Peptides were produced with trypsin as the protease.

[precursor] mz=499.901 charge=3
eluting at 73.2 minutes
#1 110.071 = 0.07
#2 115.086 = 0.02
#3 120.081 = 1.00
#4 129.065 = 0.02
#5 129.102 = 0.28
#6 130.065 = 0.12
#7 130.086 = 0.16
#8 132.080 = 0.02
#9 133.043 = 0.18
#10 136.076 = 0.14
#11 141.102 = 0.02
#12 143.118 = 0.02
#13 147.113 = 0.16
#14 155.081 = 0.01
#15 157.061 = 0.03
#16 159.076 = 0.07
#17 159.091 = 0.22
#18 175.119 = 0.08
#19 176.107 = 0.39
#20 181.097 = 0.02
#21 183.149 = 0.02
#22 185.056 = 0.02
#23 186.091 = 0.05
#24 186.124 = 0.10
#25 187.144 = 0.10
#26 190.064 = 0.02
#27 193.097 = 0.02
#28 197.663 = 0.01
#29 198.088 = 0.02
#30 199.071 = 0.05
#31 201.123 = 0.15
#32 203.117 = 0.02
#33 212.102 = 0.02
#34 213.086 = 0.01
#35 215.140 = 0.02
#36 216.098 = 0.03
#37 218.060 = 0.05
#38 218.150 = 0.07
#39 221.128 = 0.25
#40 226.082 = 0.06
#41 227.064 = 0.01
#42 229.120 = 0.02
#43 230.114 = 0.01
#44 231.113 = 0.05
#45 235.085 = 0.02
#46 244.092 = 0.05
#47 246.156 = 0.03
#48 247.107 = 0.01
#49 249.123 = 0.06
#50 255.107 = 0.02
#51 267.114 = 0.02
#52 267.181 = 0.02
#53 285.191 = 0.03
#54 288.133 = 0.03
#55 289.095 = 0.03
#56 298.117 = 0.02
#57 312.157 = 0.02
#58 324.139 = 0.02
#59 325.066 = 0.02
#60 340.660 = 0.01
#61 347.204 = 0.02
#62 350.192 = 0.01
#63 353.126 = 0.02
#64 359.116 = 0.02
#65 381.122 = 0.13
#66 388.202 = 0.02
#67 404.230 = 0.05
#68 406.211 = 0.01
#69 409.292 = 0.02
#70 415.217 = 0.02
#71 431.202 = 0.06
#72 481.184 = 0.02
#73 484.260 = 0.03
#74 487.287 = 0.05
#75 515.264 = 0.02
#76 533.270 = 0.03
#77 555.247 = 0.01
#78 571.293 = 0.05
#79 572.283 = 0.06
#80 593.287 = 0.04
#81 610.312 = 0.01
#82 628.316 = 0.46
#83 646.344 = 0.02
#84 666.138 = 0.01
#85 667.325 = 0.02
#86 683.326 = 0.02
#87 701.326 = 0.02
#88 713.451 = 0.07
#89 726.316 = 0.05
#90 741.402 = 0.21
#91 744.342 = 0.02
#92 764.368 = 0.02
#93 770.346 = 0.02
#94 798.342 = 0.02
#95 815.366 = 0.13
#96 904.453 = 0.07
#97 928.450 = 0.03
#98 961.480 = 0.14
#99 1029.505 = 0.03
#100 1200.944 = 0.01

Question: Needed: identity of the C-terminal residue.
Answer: Arginine (R).

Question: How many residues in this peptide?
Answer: It contains 14 residues.

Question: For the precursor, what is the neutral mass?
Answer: Using (m/z − 1.00728) × 3, the mass is 1496.681 Da.

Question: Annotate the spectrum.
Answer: 110.07 = Imm-H; 120.08 = Imm-F; 129.07 = int(GA); 133.04 = Imm-C(cam); 136.08 = Imm-Y; 159.08 = int(TG); 175.12 = y1; 190.06 = int(C[Carbamidomethyl]G-CO); 212.10 = int(TGA-H2O); 218.06 = int(C[Carbamidomethyl]G); 221.13 = a2; 230.11 = int(TGA); 231.11 = b2-H2O; 246.16 = y2; 249.12 = b2; 288.13 = b3-H2O; 289.10 = int(GAC[Carbamidomethyl]); 347.20 = y3; 381.12 = int(C[Carbamidomethyl]GY); 484.26 = y4; 571.29 = y5; 610.31 = y6-H2O; 628.32 = y6; 741.40 = y7; 904.45 = y8; 961.48 = y9

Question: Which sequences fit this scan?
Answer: FTGAC[Carbamidomethyl]GYIGSHTAR
ID confidence: confident, 99%

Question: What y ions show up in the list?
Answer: y1, y2, y3, y4, y5, y6, y7, y8 and y9.